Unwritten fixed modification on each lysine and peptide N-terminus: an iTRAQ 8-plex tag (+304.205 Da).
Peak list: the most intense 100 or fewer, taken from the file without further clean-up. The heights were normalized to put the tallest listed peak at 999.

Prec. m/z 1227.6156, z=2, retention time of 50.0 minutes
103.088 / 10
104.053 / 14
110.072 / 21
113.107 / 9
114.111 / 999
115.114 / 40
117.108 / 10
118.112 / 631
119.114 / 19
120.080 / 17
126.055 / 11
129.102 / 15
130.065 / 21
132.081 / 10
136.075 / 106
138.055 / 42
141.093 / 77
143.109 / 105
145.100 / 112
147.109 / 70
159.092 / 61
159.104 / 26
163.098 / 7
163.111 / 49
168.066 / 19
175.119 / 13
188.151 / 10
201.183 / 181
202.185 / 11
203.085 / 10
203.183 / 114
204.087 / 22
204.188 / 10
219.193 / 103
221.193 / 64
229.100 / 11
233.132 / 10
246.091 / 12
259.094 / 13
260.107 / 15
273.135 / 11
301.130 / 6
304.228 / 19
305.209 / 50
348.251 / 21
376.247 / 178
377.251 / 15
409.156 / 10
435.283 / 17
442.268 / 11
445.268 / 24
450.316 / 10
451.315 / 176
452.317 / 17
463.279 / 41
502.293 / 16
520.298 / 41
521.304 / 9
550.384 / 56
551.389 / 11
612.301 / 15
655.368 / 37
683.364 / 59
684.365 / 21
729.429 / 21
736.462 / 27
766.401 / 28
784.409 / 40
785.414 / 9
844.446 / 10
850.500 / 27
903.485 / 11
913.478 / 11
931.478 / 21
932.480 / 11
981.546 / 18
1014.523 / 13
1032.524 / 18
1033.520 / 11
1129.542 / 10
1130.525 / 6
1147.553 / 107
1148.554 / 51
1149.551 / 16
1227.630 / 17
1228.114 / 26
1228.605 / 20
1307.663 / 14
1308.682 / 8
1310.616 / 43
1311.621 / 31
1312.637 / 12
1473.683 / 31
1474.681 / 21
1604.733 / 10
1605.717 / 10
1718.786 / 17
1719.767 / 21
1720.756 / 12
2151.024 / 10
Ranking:
1. ASGYTFTDYYMNWVK, 99%
Formula: C101[13C]14H164N24[15N]2O31S
Monoisotopic mass: 2453.2187 Da
Error: -0.8 ppm
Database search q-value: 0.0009
Residues whose order the peaks leave open: none
Peak labels: immonium M at 104.053, reporter ion at 113.107, reporter ion at 114.111, reporter ion at 115.114, reporter ion at 117.108, reporter ion at 118.112, reporter ion at 119.114, immonium Y at 136.075, immonium W at 159.092, int. MN at 246.091, int. NW-CO at 273.135, int. NW at 301.130, whole tag at 305.209, a1 at 348.251, b1 at 376.247, b1 isotope at 377.251, a2 at 435.283, b2-H2O at 445.268, y1 at 451.315, y1 isotope at 452.317, b2 at 463.279, b3-H2O at 502.293, b3 at 520.298, b3 isotope at 521.304, y2 at 550.384, y2 isotope at 551.389, a4 at 655.368, b4 at 683.364, b4 isotope at 684.365, y3 at 736.462, b5-H2O at 766.401, b5 at 784.409, b5 isotope at 785.414, y4 at 850.500, a6 at 903.485, b6-H2O at 913.478, b6 at 931.478, b6 isotope at 932.480, y5 at 981.546, b7-H2O at 1014.523, b7 at 1032.524, b7 isotope at 1033.520, b8-H2O at 1129.542, b8 at 1147.553, b8 isotope at 1148.554, b8 2nd isotope at 1149.551, y7 at 1307.663, b9 at 1310.616, b9 isotope at 1311.621, b10 at 1473.683, b10 isotope at 1474.681, b11 at 1604.733

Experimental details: The peptides come from proteins digested with trypsin. Instrument = Q Exactive.